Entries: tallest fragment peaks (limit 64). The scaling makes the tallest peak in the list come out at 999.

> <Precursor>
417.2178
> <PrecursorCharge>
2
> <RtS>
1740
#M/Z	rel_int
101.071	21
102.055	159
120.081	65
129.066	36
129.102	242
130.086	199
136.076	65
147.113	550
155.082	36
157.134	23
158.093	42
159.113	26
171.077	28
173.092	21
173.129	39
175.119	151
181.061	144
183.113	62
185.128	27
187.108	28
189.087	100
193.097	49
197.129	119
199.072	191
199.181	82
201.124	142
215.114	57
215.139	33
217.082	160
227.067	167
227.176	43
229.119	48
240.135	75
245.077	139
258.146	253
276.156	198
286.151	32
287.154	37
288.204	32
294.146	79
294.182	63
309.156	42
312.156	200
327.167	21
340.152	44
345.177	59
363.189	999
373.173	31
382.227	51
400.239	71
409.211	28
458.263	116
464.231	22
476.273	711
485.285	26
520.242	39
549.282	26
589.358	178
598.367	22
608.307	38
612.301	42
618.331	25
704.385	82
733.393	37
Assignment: DELLSEK (0.60); EDIITDK (0.30)
Observed mass: 832.421 Da
Fragment assignments for the first candidate: 102.055 (immonium E), 129.102 (y1-H2O), 130.086 (y1-NH3), 147.113 (y1), 173.129 (internal LS-CO), 183.113 (internal LS-H2O), 199.181 (internal LL-CO), 201.124 (internal LS), 217.082 (a2), 227.067 (b2-H2O), 227.176 (internal LL), 245.077 (b2), 258.146 (y2-H2O), 276.156 (y2), 340.152 (b3-H2O), 345.177 (y3-H2O), 363.189 (y3), 458.263 (y4-H2O), 476.273 (y4), 589.358 (y5)

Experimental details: The proteins underwent trypsin digestion. Mass spectrometer: Orbitrap Fusion Lumos.